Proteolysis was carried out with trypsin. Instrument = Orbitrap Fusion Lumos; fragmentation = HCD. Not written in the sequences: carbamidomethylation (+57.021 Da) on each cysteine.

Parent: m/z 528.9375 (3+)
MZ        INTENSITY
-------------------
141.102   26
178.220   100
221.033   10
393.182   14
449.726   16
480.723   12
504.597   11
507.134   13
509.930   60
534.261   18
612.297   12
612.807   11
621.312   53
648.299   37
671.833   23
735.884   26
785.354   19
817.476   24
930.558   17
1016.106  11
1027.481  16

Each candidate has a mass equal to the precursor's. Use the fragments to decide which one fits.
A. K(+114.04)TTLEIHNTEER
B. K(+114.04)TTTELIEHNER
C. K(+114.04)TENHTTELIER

Answer: A, K(+114.04)TTLEIHNTEER. Matches (b and y ions) = 8 for A, 2 for B and 2 for C.

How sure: high
Peak identities: 534.26 y_4, 648.30 y_5, 785.35 y_6, 393.18 y_6^2, 449.73 y_7^2, 1027.48 y_8, 621.31 y_10^2, 671.83 y_11^2, 612.30 y_10-18^2, 612.81 y_10-17^2